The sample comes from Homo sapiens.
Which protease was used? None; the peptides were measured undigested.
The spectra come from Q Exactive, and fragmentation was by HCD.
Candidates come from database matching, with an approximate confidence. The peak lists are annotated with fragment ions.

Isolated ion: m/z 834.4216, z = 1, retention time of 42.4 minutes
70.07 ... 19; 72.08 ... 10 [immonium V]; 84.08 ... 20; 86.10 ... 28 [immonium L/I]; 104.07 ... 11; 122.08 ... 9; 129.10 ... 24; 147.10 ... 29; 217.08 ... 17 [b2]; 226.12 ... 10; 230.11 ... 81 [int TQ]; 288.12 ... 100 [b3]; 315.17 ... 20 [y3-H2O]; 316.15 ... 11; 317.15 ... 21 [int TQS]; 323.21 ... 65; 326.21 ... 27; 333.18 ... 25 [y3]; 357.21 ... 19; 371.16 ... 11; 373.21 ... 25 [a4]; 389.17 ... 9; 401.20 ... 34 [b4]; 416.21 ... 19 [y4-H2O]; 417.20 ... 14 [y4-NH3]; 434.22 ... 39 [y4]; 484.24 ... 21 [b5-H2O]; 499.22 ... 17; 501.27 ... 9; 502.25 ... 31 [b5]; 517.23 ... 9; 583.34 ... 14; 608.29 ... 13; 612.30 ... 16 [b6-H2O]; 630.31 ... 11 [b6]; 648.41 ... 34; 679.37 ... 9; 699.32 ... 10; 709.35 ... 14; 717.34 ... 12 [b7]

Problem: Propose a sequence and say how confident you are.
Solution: SEAITQSV, 0.99

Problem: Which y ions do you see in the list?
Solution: y3 and y4.

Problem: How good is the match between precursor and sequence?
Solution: theoretical_mz=834.4203; error=+1.5 ppm.